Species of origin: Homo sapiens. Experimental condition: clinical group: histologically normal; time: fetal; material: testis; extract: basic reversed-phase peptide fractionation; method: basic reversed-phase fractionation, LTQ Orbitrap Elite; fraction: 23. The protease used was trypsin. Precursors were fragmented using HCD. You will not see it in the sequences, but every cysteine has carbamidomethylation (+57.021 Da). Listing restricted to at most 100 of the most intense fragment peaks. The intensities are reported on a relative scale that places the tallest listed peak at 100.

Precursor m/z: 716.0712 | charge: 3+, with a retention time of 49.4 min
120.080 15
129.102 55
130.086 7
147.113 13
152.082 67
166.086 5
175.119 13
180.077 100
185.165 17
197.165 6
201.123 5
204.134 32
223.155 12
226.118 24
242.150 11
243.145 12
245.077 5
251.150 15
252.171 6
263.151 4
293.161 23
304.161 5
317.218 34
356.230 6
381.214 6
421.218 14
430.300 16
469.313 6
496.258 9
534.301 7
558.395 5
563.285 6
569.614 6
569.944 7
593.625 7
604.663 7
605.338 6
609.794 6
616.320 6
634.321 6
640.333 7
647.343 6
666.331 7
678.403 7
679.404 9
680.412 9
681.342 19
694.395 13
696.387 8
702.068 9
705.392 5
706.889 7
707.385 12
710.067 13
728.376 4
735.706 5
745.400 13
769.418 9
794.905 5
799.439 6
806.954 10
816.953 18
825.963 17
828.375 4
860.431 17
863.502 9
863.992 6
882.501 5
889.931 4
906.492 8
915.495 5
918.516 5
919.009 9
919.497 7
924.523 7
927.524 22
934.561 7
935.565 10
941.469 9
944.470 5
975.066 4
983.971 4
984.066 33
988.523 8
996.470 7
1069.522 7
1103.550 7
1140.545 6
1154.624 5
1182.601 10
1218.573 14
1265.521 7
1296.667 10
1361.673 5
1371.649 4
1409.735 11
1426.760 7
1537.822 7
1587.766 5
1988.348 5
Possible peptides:
1. [Acetyl]-HLQLAIRNDEELNKLLGK [99%]
PTMs: acetylation on the N-terminus; Chemical formula: C94H160N28O29; Bonds covered: 11 of 17; Order not fixed by the main ion series: I6-E11, L12-N13
Ions assigned: 147.113 [y1+ +K], 204.134 [y2+ +G], 317.218 [y3+ +L], 430.300 [y4+ +L], 558.395 [y5+ +K], 806.954 [y14++], 863.502 [y15++ +L], 927.524 [y16++ +Q], 984.066 [y17++ +L], 180.077 [b1+ +[Acetyl]-H], 293.161 [b2+ +L], 421.218 [b3+ +Q], 534.301 [b4+ +L], 605.338 [b5+ +A], 1361.673 [b11+], 681.342 [b11++], 794.905 [b13++ +LN], 915.495 [b15++ +KL], 129.102 [y1-H2O+], 130.086 [y1-NH3+], 918.516 [y16-H2O++], 919.009 [y16-NH3++], 975.066 [y17-H2O++], 906.492 [b15-H2O++], 152.082 [a1+], 710.067 [prec-H2O+++], 242.150 [internal-LQ], 243.145 [internal-NK], 245.077 [internal-DE], 356.230 [internal-LNK], 469.313 [internal-LNKL]